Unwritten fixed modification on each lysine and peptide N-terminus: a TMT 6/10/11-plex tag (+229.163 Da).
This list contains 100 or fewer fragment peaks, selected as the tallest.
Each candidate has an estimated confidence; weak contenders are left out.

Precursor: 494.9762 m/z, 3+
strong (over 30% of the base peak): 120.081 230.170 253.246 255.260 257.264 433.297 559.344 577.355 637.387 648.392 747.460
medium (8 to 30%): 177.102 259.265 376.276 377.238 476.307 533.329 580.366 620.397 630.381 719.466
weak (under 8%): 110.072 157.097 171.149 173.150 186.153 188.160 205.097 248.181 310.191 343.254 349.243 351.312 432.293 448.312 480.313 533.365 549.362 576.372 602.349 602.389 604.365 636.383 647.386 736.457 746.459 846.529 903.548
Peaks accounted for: 120.081 = immonium F | 157.097 = int VG | 177.102 = int GF-CO | 205.097 = int GF | 230.170 = cleaved tag | 349.243 = a1 | 376.276 = y1 | 377.238 = b1 | 433.297 = y2 | 448.312 = a2 | 476.307 = b2 | 549.362 = a3 | 559.344 = b3-H2O | 577.355 = b3 | 580.366 = y3 | 620.397 = a4 | 630.381 = b4-H2O | 637.387 = y4 | 648.392 = b4 | 719.466 = a5 | 736.457 = y5 | 747.460 = b5 | 846.529 = b6 | 903.548 = b7
Hits:
* FVTAVVGFGK (very strong, 99%)
PTMs: only the fixed ones | Molecular formula: C66[13C]8H117N13[15N]2O16 | Theoretical neutral mass: 1481.9012 Da | Mass error: +3.8 ppm | Bonds covered: 9 of 9 | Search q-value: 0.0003 | From protein: 40S ribosomal protein S30 (KIW84_042219, A0A9D4XDT3) | Position in protein: 96-105 | Protein's organism: Pisum sativum | Measured neutral mass: 1481.907 Da | Stretches of unproven order: none

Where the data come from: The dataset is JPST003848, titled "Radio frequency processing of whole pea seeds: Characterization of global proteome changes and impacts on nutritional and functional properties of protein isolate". Sample species: Lathyrus oleraceus subsp. oleraceus. Sample details: material: seed protein isolate. Digested with trypsin. Acquired on Q Exactive.